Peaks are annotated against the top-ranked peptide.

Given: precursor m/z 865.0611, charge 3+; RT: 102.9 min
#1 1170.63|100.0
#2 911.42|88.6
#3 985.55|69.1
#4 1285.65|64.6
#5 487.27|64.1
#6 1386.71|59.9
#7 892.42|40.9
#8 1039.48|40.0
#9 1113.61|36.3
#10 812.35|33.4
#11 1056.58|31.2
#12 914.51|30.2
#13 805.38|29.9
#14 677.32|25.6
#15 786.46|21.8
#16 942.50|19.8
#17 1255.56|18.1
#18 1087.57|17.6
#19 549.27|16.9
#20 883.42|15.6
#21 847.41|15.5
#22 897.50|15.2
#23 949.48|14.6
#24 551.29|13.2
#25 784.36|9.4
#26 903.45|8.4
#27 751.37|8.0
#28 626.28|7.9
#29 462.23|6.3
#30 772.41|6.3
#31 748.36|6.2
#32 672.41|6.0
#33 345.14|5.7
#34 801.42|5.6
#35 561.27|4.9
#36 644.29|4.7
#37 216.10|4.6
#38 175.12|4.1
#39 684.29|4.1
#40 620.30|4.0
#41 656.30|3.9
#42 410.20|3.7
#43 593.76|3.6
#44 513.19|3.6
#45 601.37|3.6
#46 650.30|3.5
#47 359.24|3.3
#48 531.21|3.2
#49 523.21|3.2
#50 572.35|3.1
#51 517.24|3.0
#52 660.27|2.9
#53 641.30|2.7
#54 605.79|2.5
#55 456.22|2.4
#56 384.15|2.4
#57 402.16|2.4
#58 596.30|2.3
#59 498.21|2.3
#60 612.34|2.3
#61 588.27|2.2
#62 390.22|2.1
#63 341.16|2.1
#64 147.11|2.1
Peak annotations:
- 147.11: y1+ +K
- 462.23: y5+
- 549.27: y6+ +S
- 620.30: y7+ +A
- 677.32: y8+ +G
- 748.36: y9+ +A
- 805.38: y10+ +G
- 892.42: y11+ +S
- 1039.48: y12+ +F
- 1255.56: y14+ +SE
- 498.21: b4+
- 684.29: b5+ +W
- 812.35: b6+ +Q
- 911.42: b7+ +V
- 456.22: b7++
- 784.36: y18-H2O++
- 656.30: a5+
- 216.10: int SGA
Rank 1: HVTC(+57.02)WQVPSAATSEFSGAGASGNSGK
Probability: 99%
PTMs: carbamidomethylation on C4; Mass error: -1.9 ppm; Intensity explained: 32%; Cleavages seen: 14 of 25; Source protein: Clathrin coat assembly protein, putative (BN1205_040890, B9QKM4); Organism: Toxoplasma gondii

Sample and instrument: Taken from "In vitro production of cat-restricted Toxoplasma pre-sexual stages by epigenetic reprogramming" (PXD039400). Species in the dataset: Homo sapiens and Toxoplasma gondii RH. Sample conditions: strain: RH AP2XII-1 mAID / AP2XI-2 mAID; material: infected human foreskin fibroblast cells; genotype: AP2XII-1 and AP2XI-2 conditional double knockdown (auxin-inducible degron); treatment: indole-3-acetic acid (AP2 depletion); time: 48 h; medium: DMEM with 10% fetal bovine serum. Digestion of the proteins employed trypsin. MS instrument: Q Exactive HF.